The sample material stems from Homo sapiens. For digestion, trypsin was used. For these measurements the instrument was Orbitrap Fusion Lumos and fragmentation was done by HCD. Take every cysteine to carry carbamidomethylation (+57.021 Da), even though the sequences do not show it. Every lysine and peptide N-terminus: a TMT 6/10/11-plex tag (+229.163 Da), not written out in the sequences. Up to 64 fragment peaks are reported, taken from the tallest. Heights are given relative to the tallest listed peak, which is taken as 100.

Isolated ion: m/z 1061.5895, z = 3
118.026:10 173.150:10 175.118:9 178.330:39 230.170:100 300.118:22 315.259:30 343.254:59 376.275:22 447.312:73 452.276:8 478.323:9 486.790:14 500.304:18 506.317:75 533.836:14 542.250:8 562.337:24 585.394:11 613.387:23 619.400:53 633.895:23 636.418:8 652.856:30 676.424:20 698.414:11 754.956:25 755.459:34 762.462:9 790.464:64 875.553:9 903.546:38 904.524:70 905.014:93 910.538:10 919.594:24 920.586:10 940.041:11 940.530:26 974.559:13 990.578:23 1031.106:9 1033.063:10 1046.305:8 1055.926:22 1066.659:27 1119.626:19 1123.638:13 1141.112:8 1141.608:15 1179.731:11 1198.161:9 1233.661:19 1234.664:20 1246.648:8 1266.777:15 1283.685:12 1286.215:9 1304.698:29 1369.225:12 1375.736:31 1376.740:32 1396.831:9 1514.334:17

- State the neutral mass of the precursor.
  Mass (neutral) 3181.747 Da, computed as (m/z − 1.00728) × 3.

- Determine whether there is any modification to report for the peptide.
  No modifications to list.

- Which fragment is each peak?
  376.28  y1
447.31  y2
562.34  y3
919.59  y4
1066.66  y5
533.84  y5²⁺
1266.78  y7
633.90  y7²⁺
698.41  y8²⁺
754.96  y9²⁺
940.04  y13²⁺
343.25  b1
506.32  b2
619.40  b3
676.42  b4
790.46  b5
903.55  b6
990.58  b7
1119.63  b8
1233.66  b9
1304.70  b10
1375.74  b11
315.26  a1
478.32  a2
875.55  a6
300.12  PSD internal
230.17  whole tag
755.46  y9²⁺ iso1
1234.66  b9 iso1
1376.74  b11 iso1

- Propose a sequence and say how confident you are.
  LYIGNLSENAAPSDLESIFKDAK (very strong)

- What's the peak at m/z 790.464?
  m/z 790.464 is assigned as b5, that is, the first 5 residues (LYIGN), charge 1+.

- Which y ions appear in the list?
  y1, y2, y3, y4, y5, y7, y8, y9 and y13.

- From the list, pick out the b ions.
  b1, b2, b3, b4, b5, b6, b7, b8, b9, b10 and b11.